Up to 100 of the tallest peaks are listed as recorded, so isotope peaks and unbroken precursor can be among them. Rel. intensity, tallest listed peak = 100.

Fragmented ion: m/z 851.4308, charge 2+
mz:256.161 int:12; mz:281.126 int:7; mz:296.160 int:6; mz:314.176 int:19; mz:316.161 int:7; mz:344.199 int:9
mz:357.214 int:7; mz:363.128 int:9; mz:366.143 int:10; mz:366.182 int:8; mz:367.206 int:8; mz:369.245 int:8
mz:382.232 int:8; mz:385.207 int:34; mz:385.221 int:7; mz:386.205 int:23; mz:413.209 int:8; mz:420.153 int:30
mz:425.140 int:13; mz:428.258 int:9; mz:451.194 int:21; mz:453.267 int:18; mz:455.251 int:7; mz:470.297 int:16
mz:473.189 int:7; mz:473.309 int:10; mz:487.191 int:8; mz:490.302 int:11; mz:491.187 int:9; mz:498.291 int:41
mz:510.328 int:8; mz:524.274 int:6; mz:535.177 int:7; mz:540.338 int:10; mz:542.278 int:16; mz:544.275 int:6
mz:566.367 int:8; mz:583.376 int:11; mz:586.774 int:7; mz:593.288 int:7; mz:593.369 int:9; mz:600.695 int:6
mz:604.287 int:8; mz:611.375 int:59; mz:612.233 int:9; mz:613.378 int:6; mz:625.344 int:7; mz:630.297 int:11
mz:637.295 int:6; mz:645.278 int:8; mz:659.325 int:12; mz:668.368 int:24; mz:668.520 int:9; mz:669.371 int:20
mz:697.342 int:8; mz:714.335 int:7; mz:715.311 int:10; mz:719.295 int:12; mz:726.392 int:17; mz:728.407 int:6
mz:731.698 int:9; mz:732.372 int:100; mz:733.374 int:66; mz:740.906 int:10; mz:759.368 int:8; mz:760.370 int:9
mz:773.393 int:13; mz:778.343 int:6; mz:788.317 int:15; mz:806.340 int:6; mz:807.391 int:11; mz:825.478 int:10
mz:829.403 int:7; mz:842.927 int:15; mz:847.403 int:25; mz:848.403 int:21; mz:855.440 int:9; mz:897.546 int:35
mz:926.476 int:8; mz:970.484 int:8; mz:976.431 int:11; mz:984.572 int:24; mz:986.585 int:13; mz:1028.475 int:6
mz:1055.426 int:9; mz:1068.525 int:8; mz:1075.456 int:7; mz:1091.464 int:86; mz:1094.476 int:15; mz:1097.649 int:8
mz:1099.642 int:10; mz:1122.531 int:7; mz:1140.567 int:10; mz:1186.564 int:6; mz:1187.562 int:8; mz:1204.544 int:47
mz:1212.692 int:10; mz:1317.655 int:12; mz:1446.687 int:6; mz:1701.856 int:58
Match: ALAELLDEDPALM[Oxidation]ER (90%)
Modifications: oxidation on M13 | Molecular formula: C72H120N18O27S | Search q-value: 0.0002 | Observed mass: 1700.847 Da
Labelled peaks:
b3	256.161
a4	357.214
b4	385.207
y3	451.194
a5	470.297
LDED internal	473.189
b5	498.291
a6	583.376
b6-H2O	593.369
b6	611.375
y11(2+)	659.325
y6-CH4SO	668.368
y6-CH4SO isotope	669.371
b7	726.392
y6	732.372
y6 isotope	733.374
y13(2+)	759.368
y14-NH3(2+)	807.391
y7-H2O	829.403
y7	847.403
y7 isotope	848.403
b8	855.440
b9	970.484
y8	976.431
y9	1091.464
y10-H2O	1186.564
y10-H2O isotope	1187.562
y10	1204.544
y11	1317.655
y12	1446.687

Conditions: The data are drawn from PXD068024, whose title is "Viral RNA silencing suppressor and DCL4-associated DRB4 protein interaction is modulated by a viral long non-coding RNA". Sample source (organism): Nicotiana benthamiana. Experimental condition: material: leaf; treatment: TurboID-EYFP-p14 (bait); extract: streptavidin enrichment of biotinylated proteins; dose: 200 µM biotin; time: 40 h post-infiltration plus 6 h biotin; method: timsTOF Pro 2, DDA. Cleaved with trypsin.